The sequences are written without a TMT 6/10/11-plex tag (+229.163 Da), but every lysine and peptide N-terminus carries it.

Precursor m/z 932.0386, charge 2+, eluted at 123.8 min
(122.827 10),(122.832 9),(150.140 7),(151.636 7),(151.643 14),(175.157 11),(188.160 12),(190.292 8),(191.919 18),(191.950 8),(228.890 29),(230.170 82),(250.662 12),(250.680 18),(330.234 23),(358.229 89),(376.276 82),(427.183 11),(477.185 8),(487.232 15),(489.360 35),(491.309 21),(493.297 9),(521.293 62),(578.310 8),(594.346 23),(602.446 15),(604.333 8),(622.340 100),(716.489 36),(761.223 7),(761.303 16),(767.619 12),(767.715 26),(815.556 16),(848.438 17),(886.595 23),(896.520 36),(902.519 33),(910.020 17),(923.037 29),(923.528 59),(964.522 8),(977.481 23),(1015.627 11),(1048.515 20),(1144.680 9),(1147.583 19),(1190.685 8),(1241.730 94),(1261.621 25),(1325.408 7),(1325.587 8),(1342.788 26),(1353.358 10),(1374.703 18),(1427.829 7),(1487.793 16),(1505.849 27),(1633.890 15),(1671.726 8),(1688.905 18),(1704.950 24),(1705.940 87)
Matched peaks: y1 +K 376.28 | y2 +L 489.36 | y3 +L 602.45 | y4 +N 716.49 | y5 +V 815.56 | y6 +A 886.60 | y7 +E 1015.63 | y8 +E 1144.68 | y9 +P 1241.73 | y10 +T 1342.79 | y11 +Y 1505.85 | b1 +Q 358.23 | b2 +Y 521.29 | b3 +T 622.34 | b5 +PE 848.44 | b6 +E 977.48 | b7 +A 1048.52 | b8 +V 1147.58 | b9 +N 1261.62 | b10 +L 1374.70 | b11 +L 1487.79 | b3-H2O 604.33 | a1 330.23 | a2 493.30 | a3 594.35 | parent-H2O++ 923.04 | parent-NH3++ 923.53 | internal PEEA 427.18 | tag ion 230.17
Best hit: QYTPEEAVNLLK
Reliability: 99%
Modified residues: only the fixed ones
Formula: C79[13C]8H141N17[15N]2O25
Monoisotopic mass: 1862.0555 Da
Backbone bonds with an ion: 11 of 11
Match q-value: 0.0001
Protein's organism: Lacticaseibacillus rhamnosus
Observed mass: 1862.063 Da

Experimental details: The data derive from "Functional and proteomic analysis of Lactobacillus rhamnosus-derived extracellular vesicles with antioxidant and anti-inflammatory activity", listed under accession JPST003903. The sample analysed here came from Lacticaseibacillus rhamnosus. The study compares the proteomes of naturally secreted extracellular vesicles (EVs) and artificially generated cell-derived vesicles (CDVs) from a water kefir isolate of Lactobacillus rhamnosus. The vesicle types were also compared in antioxidant and anti-inflammatory cell assays. Six samples were TMT 6-plex labelled and pooled into one LC-MS/MS run. Sample details: strain: BS-Pro-8 (KCTC 15876BP); material: bacterial vesicles (extracellular vesicles and cell-derived vesicles, pooled); method: TMT 6-plex, nano-LC C18, Orbitrap Exploris 480; tmt channels: extracellular vesicles and cell-derived vesicles. Peptides were generated by digestion with trypsin. The method of fragmentation was HCD.